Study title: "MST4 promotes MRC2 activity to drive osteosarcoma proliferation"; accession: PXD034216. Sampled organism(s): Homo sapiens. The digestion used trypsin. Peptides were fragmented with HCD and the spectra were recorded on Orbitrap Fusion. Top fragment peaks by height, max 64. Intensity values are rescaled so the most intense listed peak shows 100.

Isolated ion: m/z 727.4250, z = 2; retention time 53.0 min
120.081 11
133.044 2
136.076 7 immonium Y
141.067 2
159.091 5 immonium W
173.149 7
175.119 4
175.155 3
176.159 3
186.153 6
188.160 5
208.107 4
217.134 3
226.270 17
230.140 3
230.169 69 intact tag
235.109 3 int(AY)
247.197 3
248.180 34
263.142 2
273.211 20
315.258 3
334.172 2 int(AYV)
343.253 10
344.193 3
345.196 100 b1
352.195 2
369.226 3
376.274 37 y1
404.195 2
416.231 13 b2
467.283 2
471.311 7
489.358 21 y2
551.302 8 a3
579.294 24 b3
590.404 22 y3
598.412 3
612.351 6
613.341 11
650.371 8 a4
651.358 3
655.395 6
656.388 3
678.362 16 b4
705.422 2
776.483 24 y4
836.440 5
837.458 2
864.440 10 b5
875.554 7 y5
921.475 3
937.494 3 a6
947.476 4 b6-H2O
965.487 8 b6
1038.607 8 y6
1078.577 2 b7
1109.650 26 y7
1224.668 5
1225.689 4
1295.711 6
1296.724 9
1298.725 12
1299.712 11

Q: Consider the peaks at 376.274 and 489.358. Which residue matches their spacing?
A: The interval measures 113.084 and matches leucine or isoleucine (L/I), residue mass 113.084.

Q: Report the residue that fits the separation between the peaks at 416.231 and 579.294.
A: The difference is 163.063, which corresponds to tyrosine (Y), residue mass 163.063.

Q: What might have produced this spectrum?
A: [TMT6plex]-N[Deamidated]AYVWTLK[TMT6plex] - very high